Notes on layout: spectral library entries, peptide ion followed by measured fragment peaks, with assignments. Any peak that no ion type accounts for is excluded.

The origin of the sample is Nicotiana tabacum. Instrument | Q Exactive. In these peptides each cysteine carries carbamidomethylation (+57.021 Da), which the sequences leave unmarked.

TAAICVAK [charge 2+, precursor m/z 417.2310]
[72.082, 43] (Imm-V);
[74.061, 53] (a1);
[84.081, 15] (Imm-K-NH3);
[86.097, 29] (Imm-L/I);
[115.087, 8] (internal-AA-CO);
[129.102, 23] (y1-H2O);
[130.086, 6] (y1-NH3);
[133.043, 4] (Imm-C(cam));
[143.082, 7] (internal-AA);
[145.097, 100] (a2);
[147.113, 13] (y1);
[157.134, 6] (internal-AI-CO);
[173.092, 51] (b2);
[185.129, 3] (internal-AI);
[201.124, 3] (y2-NH3);
[218.150, 9] (y2);
[244.130, 7] (b3);
[260.106, 4] (internal-CV);
[274.123, 3] (internal-IC);
[317.219, 7] (y3);
[331.143, 4] (internal-CVA);
[345.160, 15] (internal-AIC);
[444.228, 5] (internal-AICV);
[477.249, 19] (y4);
[590.333, 13] (y5);
[661.371, 27] (y6);
[732.409, 6] (y7)
P(correct): 99%